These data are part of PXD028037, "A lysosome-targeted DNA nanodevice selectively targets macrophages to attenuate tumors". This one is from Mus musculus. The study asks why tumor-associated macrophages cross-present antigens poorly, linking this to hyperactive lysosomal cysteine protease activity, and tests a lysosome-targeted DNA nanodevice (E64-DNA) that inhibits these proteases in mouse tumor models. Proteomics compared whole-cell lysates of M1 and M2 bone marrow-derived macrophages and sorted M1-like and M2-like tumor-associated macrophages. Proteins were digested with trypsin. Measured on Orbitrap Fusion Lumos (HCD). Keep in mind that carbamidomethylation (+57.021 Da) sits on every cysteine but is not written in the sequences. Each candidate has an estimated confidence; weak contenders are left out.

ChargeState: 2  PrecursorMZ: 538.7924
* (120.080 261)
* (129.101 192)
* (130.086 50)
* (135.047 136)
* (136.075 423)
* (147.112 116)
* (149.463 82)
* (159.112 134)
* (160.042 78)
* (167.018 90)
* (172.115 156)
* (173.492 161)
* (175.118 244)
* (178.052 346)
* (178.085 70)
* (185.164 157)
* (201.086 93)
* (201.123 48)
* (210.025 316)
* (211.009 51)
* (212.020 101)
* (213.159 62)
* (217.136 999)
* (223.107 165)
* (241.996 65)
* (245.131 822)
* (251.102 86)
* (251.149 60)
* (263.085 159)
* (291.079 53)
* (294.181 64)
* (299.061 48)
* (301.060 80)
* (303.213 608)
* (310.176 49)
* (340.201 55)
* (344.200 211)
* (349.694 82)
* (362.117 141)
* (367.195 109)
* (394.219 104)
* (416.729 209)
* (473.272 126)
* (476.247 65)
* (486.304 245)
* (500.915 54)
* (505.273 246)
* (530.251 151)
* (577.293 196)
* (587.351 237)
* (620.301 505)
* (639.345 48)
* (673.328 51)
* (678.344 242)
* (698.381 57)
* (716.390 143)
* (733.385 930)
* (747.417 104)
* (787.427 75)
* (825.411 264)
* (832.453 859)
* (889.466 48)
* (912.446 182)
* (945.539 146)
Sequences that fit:
- MLVLDSDKR: 99%
Chemical formula: C45H81N13O15S
Calculated mass: 1075.5696 Da
Share of listed intensity explained: 50%
Backbone bonds with an ion: 7 of 8
Taxon: Mus musculus
Ion assignments: 175.12 -> y1, 185.16 -> LV-28 internal, 213.16 -> LV internal, 217.14 -> a2, 245.13 -> b2, 303.21 -> y2, 344.20 -> b3, 367.20 -> y6^2, 416.73 -> y7^2, 473.27 -> y8^2, 505.27 -> y4, 620.30 -> y5, 733.39 -> y6, 832.45 -> y7, 945.54 -> y8